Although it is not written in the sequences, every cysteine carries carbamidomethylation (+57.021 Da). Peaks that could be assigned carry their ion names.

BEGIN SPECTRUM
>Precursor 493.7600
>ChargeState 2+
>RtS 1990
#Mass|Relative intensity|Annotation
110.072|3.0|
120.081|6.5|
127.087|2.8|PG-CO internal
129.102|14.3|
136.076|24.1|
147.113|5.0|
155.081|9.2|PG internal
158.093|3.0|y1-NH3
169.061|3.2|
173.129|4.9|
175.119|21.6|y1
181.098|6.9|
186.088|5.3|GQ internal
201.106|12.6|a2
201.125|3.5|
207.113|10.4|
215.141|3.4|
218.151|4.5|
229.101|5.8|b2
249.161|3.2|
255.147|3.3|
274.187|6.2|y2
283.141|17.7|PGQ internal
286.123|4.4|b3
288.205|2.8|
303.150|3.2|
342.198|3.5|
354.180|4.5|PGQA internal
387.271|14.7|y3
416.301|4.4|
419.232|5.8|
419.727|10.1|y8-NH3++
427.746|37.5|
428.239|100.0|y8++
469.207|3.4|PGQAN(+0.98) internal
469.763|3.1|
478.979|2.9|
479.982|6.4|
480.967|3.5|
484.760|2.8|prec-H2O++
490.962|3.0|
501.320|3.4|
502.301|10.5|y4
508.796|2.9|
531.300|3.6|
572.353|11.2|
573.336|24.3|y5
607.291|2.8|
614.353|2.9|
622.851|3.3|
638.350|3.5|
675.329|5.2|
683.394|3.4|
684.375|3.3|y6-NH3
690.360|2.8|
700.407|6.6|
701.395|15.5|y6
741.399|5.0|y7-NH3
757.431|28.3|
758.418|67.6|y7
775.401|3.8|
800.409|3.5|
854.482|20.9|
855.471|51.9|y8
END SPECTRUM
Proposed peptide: MPGQAN(+0.98)LVR
Confidence: almost certain, 98%
Matched intensity: 59%
Protein: Rho GTPase-activating protein 22 (ARHGAP22, Q7Z5H3)
Precursor neutral mass: 985.505 Da
Order taken from the database: none

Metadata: In terms of species, the sample is from Homo sapiens. For digestion, trypsin was used. Fragmented by HCD.